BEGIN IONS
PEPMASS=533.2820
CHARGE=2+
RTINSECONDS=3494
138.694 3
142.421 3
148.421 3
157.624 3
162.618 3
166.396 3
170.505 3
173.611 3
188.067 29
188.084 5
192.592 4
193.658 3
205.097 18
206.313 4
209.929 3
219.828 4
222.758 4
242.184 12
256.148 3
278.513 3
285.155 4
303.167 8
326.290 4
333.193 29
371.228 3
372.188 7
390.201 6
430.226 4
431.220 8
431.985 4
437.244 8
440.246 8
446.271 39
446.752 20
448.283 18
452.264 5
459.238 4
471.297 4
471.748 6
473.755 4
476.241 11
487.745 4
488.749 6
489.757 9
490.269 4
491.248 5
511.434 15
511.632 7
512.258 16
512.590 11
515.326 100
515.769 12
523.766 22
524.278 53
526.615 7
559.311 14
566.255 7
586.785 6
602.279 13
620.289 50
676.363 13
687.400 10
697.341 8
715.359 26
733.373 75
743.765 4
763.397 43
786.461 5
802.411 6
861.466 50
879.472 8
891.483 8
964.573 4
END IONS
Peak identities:
733.373,b(7)
524.278,precursor-H2O++
861.466,b(8)
620.289,b(6)
763.397,y(6)
446.271,y(3)
333.193,y(2)
715.359,b(7)-H2O
205.097,y(1)
602.279,b(6)-H2O
676.363,y(5)
242.184,int. IK
489.757,y(8)++
437.244,y(7)-H2O++
303.167,b(3)
891.483,y(7)
372.188,b(4)-H2O
390.201,b(4)
491.248,b(5)
285.155,b(3)-H2O
371.228,int. EIK
Top candidate: SSKSTEIKW
Confidence in the match: 99%
PTMs: none | Elemental formula: C47H76N12O16 | Calculated mass: 1064.5502 Da | Intensity explained: 51% | Bonds covered: 8 of 8 | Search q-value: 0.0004 | Order not shown by the fragments: none

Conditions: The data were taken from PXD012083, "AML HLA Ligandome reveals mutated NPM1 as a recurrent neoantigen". The analysed material came from Homo sapiens. Recorded for this sample: material: peripheral blood mononuclear cells; clinical group: acute myeloid leukemia; extract: HLA-bound peptides (immunoprecipitation). No enzymatic digestion preceded the measurement of these peptides. These are CID spectra.